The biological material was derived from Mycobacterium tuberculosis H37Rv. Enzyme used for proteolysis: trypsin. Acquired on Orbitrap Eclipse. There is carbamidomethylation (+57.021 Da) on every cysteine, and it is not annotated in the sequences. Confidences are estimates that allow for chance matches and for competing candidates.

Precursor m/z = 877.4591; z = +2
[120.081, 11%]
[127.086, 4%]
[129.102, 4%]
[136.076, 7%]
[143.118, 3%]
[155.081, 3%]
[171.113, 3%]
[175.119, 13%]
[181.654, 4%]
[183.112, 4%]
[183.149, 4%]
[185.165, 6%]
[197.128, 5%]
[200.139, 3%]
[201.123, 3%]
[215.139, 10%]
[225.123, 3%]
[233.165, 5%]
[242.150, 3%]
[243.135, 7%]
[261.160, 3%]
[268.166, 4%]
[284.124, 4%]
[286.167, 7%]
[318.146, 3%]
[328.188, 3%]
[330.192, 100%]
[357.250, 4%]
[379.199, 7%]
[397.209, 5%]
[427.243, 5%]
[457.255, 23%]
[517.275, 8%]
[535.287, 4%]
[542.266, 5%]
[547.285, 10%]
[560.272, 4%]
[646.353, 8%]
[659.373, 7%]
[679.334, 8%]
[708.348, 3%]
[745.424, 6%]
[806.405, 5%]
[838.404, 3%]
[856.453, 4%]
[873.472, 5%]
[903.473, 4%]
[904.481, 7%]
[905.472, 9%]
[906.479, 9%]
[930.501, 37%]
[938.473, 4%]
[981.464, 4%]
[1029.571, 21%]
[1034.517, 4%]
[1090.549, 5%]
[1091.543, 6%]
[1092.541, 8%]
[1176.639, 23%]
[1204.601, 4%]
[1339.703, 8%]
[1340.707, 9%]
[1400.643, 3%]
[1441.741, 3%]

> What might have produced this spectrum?
ELATYFVGQVVGSLDR
Match confidence: near certain

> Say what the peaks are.
175.119 → y1
547.285 → y5
646.353 → y6
745.424 → y7
873.472 → y8
930.501 → y9
1029.571 → y10
1176.639 → y11
1339.703 → y12
243.135 → b2
856.453 → y8-NH3
225.123 → b2-H2O
397.209 → b4-H2O
560.272 → b5-H2O
806.405 → b7-H2O
1090.549 → b10-H2O
1091.543 → b10-NH3
215.139 → a2
120.081 → Imm-F
136.076 → Imm-Y
1092.541 → b10-NH3 13C
1340.707 → y12 13C

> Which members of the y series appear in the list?
y1, y5, y6, y7, y8, y9, y10, y11 and y12.

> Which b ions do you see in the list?
b2.

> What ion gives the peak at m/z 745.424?
Ion: y7. m/z: 745.424. Corresponds to the last 7 residues (VVGSLDR), charge 1+.

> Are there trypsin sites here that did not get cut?
Zero missed sites.